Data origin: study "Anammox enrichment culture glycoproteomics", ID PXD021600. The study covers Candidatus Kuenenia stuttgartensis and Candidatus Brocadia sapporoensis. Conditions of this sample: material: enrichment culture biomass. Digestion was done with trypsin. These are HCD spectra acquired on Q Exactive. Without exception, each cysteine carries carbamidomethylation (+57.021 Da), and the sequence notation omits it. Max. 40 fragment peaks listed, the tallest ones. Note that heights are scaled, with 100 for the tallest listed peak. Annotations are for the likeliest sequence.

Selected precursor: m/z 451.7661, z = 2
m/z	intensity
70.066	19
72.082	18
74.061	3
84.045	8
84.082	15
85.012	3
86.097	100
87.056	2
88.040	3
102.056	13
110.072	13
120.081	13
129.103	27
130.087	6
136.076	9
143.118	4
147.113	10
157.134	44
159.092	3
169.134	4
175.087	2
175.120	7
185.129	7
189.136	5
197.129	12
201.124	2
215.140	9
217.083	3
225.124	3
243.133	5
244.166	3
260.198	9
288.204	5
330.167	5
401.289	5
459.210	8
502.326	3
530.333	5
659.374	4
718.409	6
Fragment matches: 74.061 [immonium T] | 84.045 [immonium E-H2O] | 84.082 [immonium K-NH3] | 86.097 [immonium L/I] | 88.040 [immonium D] | 102.056 [immonium E] | 129.103 [y1-H2O] | 130.087 [y1-NH3] | 147.113 [y1] | 157.134 [a2] | 185.129 [b2] | 197.129 [internal IT-H2O] | 215.140 [internal IT] | 217.083 [internal TD] | 225.124 [internal LE-H2O] | 243.133 [internal LE] | 260.198 [y2] | 330.167 [internal ITD] | 459.210 [internal TDLE] | 502.326 [y4] | 718.409 [y6]
Call: AITDLEIK
Estimated probability: 0.95
PTMs: none
Chemical formula: C40H71N9O14
Monoisotopic mass: 901.5120 Da
Share of listed intensity explained: 70%
Bond coverage: 4 of 7
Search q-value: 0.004
Neutral mass: 901.518 Da
Order taken from the database: A1-I2, T3-D4, L5-E6